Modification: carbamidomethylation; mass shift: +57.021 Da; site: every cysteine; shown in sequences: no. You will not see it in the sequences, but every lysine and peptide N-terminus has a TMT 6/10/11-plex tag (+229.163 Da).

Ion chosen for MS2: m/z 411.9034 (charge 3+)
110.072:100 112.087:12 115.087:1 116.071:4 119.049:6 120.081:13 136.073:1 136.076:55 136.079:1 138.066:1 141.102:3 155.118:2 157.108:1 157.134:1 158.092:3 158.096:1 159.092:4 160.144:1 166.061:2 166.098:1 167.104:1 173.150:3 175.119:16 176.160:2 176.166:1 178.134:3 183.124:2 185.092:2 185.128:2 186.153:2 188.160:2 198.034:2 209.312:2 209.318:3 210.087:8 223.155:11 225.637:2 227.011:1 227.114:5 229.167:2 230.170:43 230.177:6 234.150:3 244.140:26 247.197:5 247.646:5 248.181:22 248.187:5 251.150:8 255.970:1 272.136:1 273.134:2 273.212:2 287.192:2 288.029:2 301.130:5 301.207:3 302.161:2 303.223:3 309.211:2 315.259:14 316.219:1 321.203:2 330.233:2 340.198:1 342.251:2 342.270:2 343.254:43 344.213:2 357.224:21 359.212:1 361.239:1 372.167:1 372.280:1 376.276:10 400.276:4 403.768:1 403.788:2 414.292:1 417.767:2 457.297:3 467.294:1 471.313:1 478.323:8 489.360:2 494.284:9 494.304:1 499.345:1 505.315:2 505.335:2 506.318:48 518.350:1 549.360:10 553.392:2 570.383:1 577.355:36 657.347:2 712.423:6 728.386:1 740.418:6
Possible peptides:
1. LYAYHLS[Dehydrated]R, probable
Mods: dehydration on S7
Chemical formula: C56[13C]4H89N14[15N]O13
Calculated monoisotopic mass: 1232.6869 Da
Cleavages seen: 7 of 7
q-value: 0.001
Protein: Dipeptidyl peptidase 3 (DPP3, Q9NY33)
Protein's organism: Homo sapiens
Neutral mass: 1232.688 Da
Peaks accounted for:
110.07  immonium H
112.09  immonium R-NH3
136.08  immonium Y
157.11  y1-H2O
158.09  y1-NH3
175.12  y1
223.16  HL-CO internal
227.11  y2-NH3
230.17  tag ion
244.14  y2
247.65  y4++
251.15  HL internal
273.13  YH-CO internal
301.13  YH internal
315.26  a1
340.20  y3-NH3
343.25  b1
357.22  y3
372.17  AYH internal
478.32  a2
494.28  y4
506.32  b2
549.36  a3
577.36  b3
657.35  y5
712.42  a4
728.39  y6
740.42  b4

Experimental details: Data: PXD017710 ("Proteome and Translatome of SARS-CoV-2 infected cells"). The material is from Homo sapiens. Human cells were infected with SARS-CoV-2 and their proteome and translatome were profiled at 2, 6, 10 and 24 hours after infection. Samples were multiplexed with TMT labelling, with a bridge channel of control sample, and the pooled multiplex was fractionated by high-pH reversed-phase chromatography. Conditions of this sample: run type: fraction series; material: cells; fraction: 8. For digestion, trypsin was used. The mass spectrometer used was Q Exactive HF, with HCD as the fragmentation method.